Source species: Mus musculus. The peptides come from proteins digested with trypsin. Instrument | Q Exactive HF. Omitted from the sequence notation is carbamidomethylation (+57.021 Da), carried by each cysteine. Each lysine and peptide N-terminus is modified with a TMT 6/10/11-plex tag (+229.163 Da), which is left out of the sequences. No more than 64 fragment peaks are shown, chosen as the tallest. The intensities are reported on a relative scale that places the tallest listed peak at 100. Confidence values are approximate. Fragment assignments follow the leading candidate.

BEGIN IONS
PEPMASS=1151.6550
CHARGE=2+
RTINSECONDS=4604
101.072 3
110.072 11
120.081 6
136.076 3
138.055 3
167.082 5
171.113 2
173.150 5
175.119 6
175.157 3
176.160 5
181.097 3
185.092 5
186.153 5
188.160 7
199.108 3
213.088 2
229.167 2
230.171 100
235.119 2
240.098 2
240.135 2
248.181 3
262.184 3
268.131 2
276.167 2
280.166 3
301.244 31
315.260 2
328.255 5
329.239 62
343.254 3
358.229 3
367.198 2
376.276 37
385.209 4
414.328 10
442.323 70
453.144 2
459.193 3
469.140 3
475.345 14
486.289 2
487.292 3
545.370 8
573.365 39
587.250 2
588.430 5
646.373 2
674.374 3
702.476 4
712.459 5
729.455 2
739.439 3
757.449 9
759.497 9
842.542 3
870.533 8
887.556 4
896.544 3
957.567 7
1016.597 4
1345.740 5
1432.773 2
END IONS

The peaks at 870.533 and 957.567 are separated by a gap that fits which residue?
The difference is 87.034, which corresponds to serine (S), residue mass 87.032.

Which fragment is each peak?
376.276 (y1 +K); 475.345 (y2 +V); 588.430 (y3 +I); 702.476 (y4 +N); 759.497 (y5 +G); 887.556 (y6 +Q); 1016.597 (y7 +E); 1345.740 (y10 +PTM); 1432.773 (y11 +S); 329.239 (b1 +V); 442.323 (b2 +L); 573.365 (b3 +M); 757.449 (b5 +PS); 870.533 (b6 +L); 957.567 (b7 +S); 739.439 (b5-H2O); 301.244 (a1); 414.328 (a2); 545.370 (a3); 729.455 (a5); 842.542 (a6); 167.082 (int. PS-H2O); 171.113 (int. PT-CO); 181.097 (int. PT-H2O); 185.092 (int. PS); 199.108 (int. PT); 385.209 (int. PSLS); 459.193 (int. PTME); 587.250 (int. PTMEQ); 101.072 (imm(Q)); 230.171 (cleaved tag)

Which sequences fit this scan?
VLMPSLSPTMEQGNIVK, 99%

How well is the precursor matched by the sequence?
By calculation the m/z is 1151.6494, which means an error of +4.9 ppm.